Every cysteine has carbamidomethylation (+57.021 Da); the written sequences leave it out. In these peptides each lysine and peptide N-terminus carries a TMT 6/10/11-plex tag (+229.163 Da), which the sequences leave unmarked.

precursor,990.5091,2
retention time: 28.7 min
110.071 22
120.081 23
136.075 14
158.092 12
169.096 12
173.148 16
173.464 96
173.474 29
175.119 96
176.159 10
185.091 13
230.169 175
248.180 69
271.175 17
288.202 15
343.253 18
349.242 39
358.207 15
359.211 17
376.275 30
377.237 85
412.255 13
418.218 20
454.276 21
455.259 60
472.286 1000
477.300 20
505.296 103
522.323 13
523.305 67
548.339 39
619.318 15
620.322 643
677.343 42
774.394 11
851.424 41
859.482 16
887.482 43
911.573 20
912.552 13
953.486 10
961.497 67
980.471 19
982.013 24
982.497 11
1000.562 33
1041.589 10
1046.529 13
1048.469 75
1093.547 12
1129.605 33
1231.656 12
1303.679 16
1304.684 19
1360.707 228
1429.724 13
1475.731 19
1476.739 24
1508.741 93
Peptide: FQN[Deamidated]GPLLETYDPSIR
Chance of being right: 90%
Competing matches: none close
Modified residues: deamidation on N3 | Mass error: -8.4 ppm | Bonds covered: 11 of 14 | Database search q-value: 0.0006 | Source protein: Long-chain fatty acid CoA ligase-like protein (CTHT_0008560, G0S032) | Protein's organism: Chaetomium thermophilum
Ion assignments:
ion	m/z
Imm-F	120.081
Imm-Y	136.075
y(1)-NH3	158.092
y(1)	175.119
int PS	185.091
whole tag	230.169
y(2)-NH3	271.175
y(2)	288.202
a(1)	349.242
y(3)-NH3	358.207
b(1)	377.237
y(4)-H2O	454.276
y(4)-NH3	455.259
y(4)	472.286
a(2)	477.300
b(2)	505.296
b(3)	620.322
b(4)	677.343
b(5)	774.394
y(7)	851.424
a(6)	859.482
b(6)	887.482
y(8)	980.471
b(7)	1000.562
y(9)	1093.547
b(8)	1129.605
y(11)	1303.679
y(11) isotope	1304.684
y(12)	1360.707
y(13)	1475.731
y(13) isotope	1476.739
b(11)	1508.741

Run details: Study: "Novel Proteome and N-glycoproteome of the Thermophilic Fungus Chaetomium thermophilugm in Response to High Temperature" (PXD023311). Origin (species): Thermochaetoides thermophila. The sample: strain: CGMCC 3.17990; material: mycelium; medium: CCM medium; time: 3 days growth; temperature: 30, 50 and 55 °C mixed in one TMT set; fraction: 14. Digestion of the proteins employed trypsin. The peptide ions were fragmented by HCD; the mass spectrometer was Q Exactive Plus.